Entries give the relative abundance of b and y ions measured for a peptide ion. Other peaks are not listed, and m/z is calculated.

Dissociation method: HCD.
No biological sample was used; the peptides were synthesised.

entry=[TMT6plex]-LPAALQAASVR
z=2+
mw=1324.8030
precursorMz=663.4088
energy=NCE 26
Mass, Relative (%), annotation
175.119, 9.0, y1
274.187, 1.0, y2
343.254, 96.0, b1
361.219, 1.0, y3
440.307, 1.0, b2
492.285, 6.0, y10^2
503.294, 1.0, y5
511.344, 2.0, b3
582.381, 4.0, b4
631.352, 15.0, y6
695.465, 4.0, b5
744.436, 2.0, y7
815.473, 3.0, y8
823.524, 2.0, b6
886.510, 3.0, y9
894.561, 2.0, b7
965.598, 3.0, b8
983.563, 100.0, y10
1052.630, 2.0, b9
1151.699, 2.0, b10

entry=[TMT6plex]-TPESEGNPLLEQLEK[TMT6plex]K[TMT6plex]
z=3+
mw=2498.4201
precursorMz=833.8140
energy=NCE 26
Mass, Relative (%), annotation
331.218, 83.0, b1
367.270, 24.0, y2^2
376.276, 18.0, y1
431.792, 5.0, y3^2
488.334, 7.0, y4^2
552.363, 21.0, y5^2
557.313, 12.0, b3
616.884, 10.0, y6^2
644.345, 3.0, b4
673.426, 7.0, y7^2
733.534, 9.0, y2
773.388, 9.0, b5
778.495, 24.0, y9^2
830.409, 3.0, b6
862.576, 16.0, y3
864.027, 16.0, y11^2
928.548, 4.0, y12^2
944.452, 25.0, b7
972.064, 16.0, y13^2
1036.586, 3.0, y14^2
1062.583, 16.0, b15^2
1085.112, 100.0, y15^2
1267.673, 2.0, b10
1345.846, 4.0, y7
1396.716, 6.0, b11
1766.901, 4.0, b14

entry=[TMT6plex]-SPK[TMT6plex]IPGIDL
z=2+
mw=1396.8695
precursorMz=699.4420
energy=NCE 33
Mass, Relative (%), annotation
247.129, 5.0, y2
317.202, 50.0, b1
360.213, 1.0, y3
442.802, 86.0, b4^2
491.328, 4.0, b5^2
514.287, 37.0, y5
519.839, 31.0, b6^2
541.345, 3.0, y8^2
576.381, 47.0, b7^2
627.371, 2.0, y6
633.895, 100.0, b8^2
771.513, 6.0, b3
884.597, 12.0, b4
1081.682, 10.0, y8

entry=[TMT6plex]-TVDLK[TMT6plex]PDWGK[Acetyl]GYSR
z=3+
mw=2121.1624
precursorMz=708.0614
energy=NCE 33
Mass, Relative (%), annotation
175.119, 9.0, y1
262.151, 2.0, y2
331.218, 8.0, b1
430.286, 4.0, b2
482.236, 2.0, y4
508.331, 41.0, b5^2
545.313, 41.0, b3
554.265, 1.0, y9^2
614.371, 100.0, b7^2
652.341, 2.0, y5
658.397, 4.0, b4
709.363, 9.0, y6
732.893, 4.0, y10^2
735.922, 3.0, b9^2
789.435, 45.0, y11^2
820.974, 6.0, b10^2
846.949, 4.0, y12^2
849.485, 9.0, b11^2
895.442, 49.0, y7
931.017, 4.0, b12^2
974.533, 9.0, b13^2
1010.469, 1.0, y8
1107.522, 17.0, y9

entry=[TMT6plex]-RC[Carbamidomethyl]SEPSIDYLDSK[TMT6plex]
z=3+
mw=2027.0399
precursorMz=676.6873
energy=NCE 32
Mass, Relative (%), annotation
317.171, 2.0, b3^2
376.276, 7.0, y1
381.692, 15.0, b4^2
386.271, 1.0, b1
430.218, 4.0, b5^2
463.308, 33.0, y2
473.734, 15.0, b6^2
530.276, 7.0, b7^2
578.335, 44.0, y3
587.790, 100.0, b8^2
633.843, 1.0, y9^2
669.321, 26.0, b9^2
691.419, 21.0, y4
725.864, 11.0, b10^2
762.377, 6.0, b4
783.377, 17.0, b11^2
826.893, 2.0, b12^2
854.482, 19.0, y5
946.461, 4.0, b6
969.509, 11.0, y6
1059.545, 1.0, b7
1082.593, 1.0, y7
1169.625, 1.0, y8
1174.572, 9.0, b8
1266.678, 3.0, y9
1337.636, 2.0, b9

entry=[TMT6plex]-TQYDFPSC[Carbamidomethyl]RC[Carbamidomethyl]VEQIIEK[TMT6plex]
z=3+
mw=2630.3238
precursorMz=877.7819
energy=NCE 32
Mass, Relative (%), annotation
331.218, 21.0, b1
376.276, 40.7, y1
459.276, 22.2, b2
505.318, 30.9, y2
544.332, 1.2, y7^2
618.402, 29.6, y3
622.340, 9.9, b3
692.829, 6.2, b9^2
702.398, 2.5, y9^2
731.486, 14.8, y4
737.367, 100.0, b4
772.845, 2.5, b10^2
782.413, 1.2, y10^2
822.379, 1.2, b11^2
825.929, 1.2, y11^2
859.545, 12.3, y5
874.455, 11.1, y12^2
884.435, 35.8, b5
886.900, 8.6, b12^2
947.989, 53.1, y13^2
950.930, 14.8, b13^2
981.488, 2.5, b6
988.588, 9.9, y6
1005.503, 3.7, y14^2
1007.472, 6.2, b14^2
1064.014, 4.9, b15^2
1068.520, 6.2, b7
1087.035, 4.9, y15^2
1128.535, 4.9, b16^2
1151.064, 3.7, y16^2
1247.687, 6.2, y8
1772.793, 1.2, b12

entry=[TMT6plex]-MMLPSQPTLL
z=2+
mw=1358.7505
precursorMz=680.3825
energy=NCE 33
Mass, Relative (%), annotation
132.102, 2.0, y1
245.186, 17.0, y2
346.234, 2.0, y3
361.211, 5.0, b1
443.286, 33.0, y4
492.251, 18.0, b2
605.335, 97.0, b3
702.388, 2.0, b4
789.420, 23.0, b5
917.479, 100.0, b6
1115.579, 7.0, b8

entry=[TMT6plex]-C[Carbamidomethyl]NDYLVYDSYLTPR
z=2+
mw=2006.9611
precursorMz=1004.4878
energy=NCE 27
Mass, Relative (%), annotation
175.119, 6.0, y1
272.172, 21.0, y2
373.219, 9.0, y3
390.201, 20.0, b1
486.303, 4.0, y4
504.244, 10.0, b2
619.271, 100.0, b3
649.367, 3.0, y5
736.399, 98.0, y6
782.334, 18.0, b4
851.426, 7.0, y7
895.418, 24.0, b5
994.487, 32.0, b6
1014.489, 21.0, y8
1113.557, 9.0, y9
1157.550, 6.0, b7
1226.642, 6.0, y10
1272.577, 31.0, b8
1389.705, 22.0, y11
1504.732, 2.0, y12
1618.775, 2.0, y13
1635.756, 2.0, b11

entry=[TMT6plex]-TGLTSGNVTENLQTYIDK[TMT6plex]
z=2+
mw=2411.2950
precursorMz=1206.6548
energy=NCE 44
Mass, Relative (%), annotation
331.218, 38.0, b1
376.276, 100.0, y1
388.239, 65.0, b2
491.303, 28.0, y2
501.323, 57.0, b3
602.371, 34.0, b4
604.387, 15.0, y3
689.403, 19.0, b5
746.425, 26.0, b6
767.450, 13.0, y4
860.468, 80.0, b7
868.498, 12.0, y5
959.536, 24.0, b8
996.556, 4.0, y6
1060.584, 10.0, b9
1189.626, 13.0, b10
1223.683, 3.0, y8
1303.669, 13.0, b11
1416.753, 3.0, b12

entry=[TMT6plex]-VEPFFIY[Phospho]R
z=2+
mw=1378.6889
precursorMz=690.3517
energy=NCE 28
Mass, Relative (%), annotation
175.119, 35.0, y1
329.239, 46.0, b1
418.149, 11.0, y2
458.281, 100.0, b2
531.233, 7.0, y3
678.301, 9.0, y4
702.402, 17.0, b4
849.471, 18.0, b5
922.422, 68.0, y6
962.555, 19.0, b6
1051.465, 17.0, y7
1205.584, 15.0, b7

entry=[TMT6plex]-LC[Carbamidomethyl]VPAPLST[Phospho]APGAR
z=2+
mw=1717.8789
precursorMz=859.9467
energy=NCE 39
Mass, Relative (%), annotation
175.119, 27.0, y1
303.178, 1.0, y3
343.254, 47.0, b1
400.230, 29.0, y4
471.267, 22.0, y5
503.285, 100.0, b2
602.353, 53.0, b3
699.406, 3.0, b4
770.443, 27.0, b5
980.580, 10.0, b7
1248.626, 7.0, b9

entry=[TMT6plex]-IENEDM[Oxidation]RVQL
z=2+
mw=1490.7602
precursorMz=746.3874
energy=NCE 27
Mass, Relative (%), annotation
260.160, 4.0, y2
343.254, 14.0, b1
359.229, 1.0, y3
472.297, 14.0, b2
515.330, 2.0, y4
567.277, 12.0, b7^2
586.340, 3.0, b3
616.811, 7.0, b8^2
662.365, 86.0, y5
680.840, 16.0, b9^2
715.382, 15.0, b4
777.392, 5.0, y6
830.409, 100.0, b5
977.445, 2.0, b6
1020.478, 6.0, y8
1149.521, 6.0, y9

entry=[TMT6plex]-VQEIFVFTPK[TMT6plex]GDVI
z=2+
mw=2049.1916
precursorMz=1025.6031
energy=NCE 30
Mass, Relative (%), annotation
329.239, 29.0, b1
457.297, 15.0, b2
586.340, 33.0, b3
699.424, 41.0, b4
760.477, 3.0, y5
824.497, 17.0, b10^2
846.492, 27.0, b5
853.008, 8.0, b11^2
857.529, 55.0, y6
910.522, 100.0, b12^2
945.561, 31.0, b6
958.577, 21.0, y7
960.056, 36.0, b13^2
1092.629, 19.0, b7
1105.646, 30.0, y8
1193.677, 19.0, b8
1204.714, 13.0, y9
1351.782, 18.0, y10
1464.866, 6.0, y11
1593.909, 3.0, y12